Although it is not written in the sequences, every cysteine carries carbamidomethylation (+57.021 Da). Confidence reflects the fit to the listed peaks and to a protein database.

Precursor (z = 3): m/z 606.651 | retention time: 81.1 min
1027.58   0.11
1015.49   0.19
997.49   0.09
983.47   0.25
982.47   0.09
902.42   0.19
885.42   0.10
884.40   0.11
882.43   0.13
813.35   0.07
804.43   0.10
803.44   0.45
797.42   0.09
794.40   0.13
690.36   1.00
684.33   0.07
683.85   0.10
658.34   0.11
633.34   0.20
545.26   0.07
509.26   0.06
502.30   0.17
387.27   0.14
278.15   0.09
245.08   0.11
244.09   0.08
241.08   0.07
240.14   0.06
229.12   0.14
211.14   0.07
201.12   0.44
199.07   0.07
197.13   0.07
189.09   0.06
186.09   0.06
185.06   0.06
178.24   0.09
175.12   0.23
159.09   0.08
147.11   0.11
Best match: EDISKEEALLGMDLVR
Probability: 0.99
Competing matches: none in contention
Modified residues: none
Formula: C77H132N20O28S
Intensity explained: 59%
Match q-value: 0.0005
From protein: Secernin-3 (Scrn3, Q3TMH2)
Location: 99-114
Species: Mus musculus
Residues the ladder does not order: E1-D2, I3-A8, L14-V15
Fragment assignments:
  175.12 y1
  387.27 y3
  502.30 y4
  633.34 y5
  690.36 y6
  803.44 y7
  245.08 b2
  902.42 b8
  1015.49 b9
  884.40 b8-18
  997.49 b9-18
  201.12 int IS
  229.12 int DI

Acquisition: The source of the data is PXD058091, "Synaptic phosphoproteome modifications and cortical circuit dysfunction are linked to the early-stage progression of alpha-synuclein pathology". The biological source of the sample is Mus musculus. Recorded for this sample: strain: C57; material: sensorimotor cortex homogenate; treatment: alpha-synuclein preformed fibrils; time: 3 months post-injection; extract: phosphopeptide enrichment (PolyMAC). The proteins underwent trypsin digestion. Instrument: Orbitrap Fusion Lumos (fragmentation by HCD).